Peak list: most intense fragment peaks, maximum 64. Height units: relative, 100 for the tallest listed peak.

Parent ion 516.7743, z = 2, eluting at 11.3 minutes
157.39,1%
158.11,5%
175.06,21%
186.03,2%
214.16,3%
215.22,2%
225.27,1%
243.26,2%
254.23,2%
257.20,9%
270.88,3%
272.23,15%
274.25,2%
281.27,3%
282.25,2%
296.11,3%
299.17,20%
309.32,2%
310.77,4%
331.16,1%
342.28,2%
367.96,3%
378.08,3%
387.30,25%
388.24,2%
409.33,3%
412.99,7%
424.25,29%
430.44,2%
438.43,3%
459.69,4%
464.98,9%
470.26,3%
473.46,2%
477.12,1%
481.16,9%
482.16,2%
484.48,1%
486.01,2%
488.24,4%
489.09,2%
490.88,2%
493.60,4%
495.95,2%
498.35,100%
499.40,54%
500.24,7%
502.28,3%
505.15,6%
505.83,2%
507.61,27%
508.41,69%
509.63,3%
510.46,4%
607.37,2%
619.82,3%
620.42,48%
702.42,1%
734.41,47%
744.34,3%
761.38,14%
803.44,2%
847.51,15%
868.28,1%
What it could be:
#1 NALNPNHPR, probability 90%
Mods: none | Calculated monoisotopic mass: 1031.5261 Da | Mass error: +7.7 ppm | Share of listed intensity explained: 40% | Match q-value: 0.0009 | Neutral mass: 1031.534 Da
Marked peaks: y1 = 175.06 | y2 = 272.23 | y3 = 409.33 | y5 = 620.42 | y5++ = 310.77 | y6 = 734.41 | y7 = 847.51 | y7++ = 424.25 | b2 = 186.03 | b3 = 299.17 | b7 = 761.38 | y2-H2O = 254.23 | b3-H2O = 281.27 | b6-NH3 = 607.37 | b7-NH3 = 744.34 | precursor-H2O++ = 507.61

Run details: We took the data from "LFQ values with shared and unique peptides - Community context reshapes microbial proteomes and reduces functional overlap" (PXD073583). Sample conditions: medium: YCFA medium. Proteolysis was carried out with trypsin. Fragment ions were generated by CID. The fragment scans are low resolution (about ±0.5 m/z).